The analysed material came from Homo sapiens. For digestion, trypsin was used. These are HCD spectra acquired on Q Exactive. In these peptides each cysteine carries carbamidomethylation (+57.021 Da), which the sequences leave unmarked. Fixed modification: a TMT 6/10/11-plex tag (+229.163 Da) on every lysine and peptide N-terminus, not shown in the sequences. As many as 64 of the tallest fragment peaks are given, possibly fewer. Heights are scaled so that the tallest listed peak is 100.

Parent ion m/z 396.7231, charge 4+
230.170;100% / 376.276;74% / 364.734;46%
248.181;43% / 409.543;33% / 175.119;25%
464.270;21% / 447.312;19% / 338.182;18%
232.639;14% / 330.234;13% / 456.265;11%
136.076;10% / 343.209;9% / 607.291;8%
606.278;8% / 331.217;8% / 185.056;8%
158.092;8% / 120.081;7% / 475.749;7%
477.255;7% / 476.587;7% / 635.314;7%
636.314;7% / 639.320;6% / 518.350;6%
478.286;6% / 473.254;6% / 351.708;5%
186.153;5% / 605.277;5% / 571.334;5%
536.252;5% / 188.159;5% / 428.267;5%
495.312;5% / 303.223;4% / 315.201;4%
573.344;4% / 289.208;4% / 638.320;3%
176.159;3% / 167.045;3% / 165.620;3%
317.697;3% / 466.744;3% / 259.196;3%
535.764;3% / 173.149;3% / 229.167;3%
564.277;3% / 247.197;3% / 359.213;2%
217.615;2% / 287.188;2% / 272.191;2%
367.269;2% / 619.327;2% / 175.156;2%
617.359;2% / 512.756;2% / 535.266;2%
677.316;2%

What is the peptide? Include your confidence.
TFRECERK (strong)

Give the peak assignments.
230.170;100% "intact tag" / 376.276;74% "y1" / 364.734;46% "?"
248.181;43% "?" / 409.543;33% "?" / 175.119;25% "?"
464.270;21% "?" / 447.312;19% "?" / 338.182;18% "?"
232.639;14% "?" / 330.234;13% "?" / 456.265;11% "?"
136.076;10% "?" / 343.209;9% "?" / 607.291;8% "?"
606.278;8% "?" / 331.217;8% "b1" / 185.056;8% "?"
158.092;8% "?" / 120.081;7% "imm. F" / 475.749;7% "y5²⁺"
477.255;7% "?" / 476.587;7% "?" / 635.314;7% "?"
636.314;7% "?" / 639.320;6% "?" / 518.350;6% "?"
478.286;6% "b2" / 473.254;6% "?" / 351.708;5% "?"
186.153;5% "?" / 605.277;5% "?" / 571.334;5% "?"
536.252;5% "?" / 188.159;5% "?" / 428.267;5% "?"
495.312;5% "?" / 303.223;4% "a1" / 315.201;4% "?"
573.344;4% "?" / 289.208;4% "?" / 638.320;3% "?"
176.159;3% "?" / 167.045;3% "?" / 165.620;3% "?"
317.697;3% "b3²⁺" / 466.744;3% "y5-H2O²⁺" / 259.196;3% "?"
535.764;3% "?" / 173.149;3% "?" / 229.167;3% "?"
564.277;3% "?" / 247.197;3% "?" / 359.213;2% "?"
217.615;2% "?" / 287.188;2% "?" / 272.191;2% "?"
367.269;2% "?" / 619.327;2% "?" / 175.156;2% "?"
617.359;2% "b3-NH3" / 512.756;2% "?" / 535.266;2% "?"
677.316;2% "?"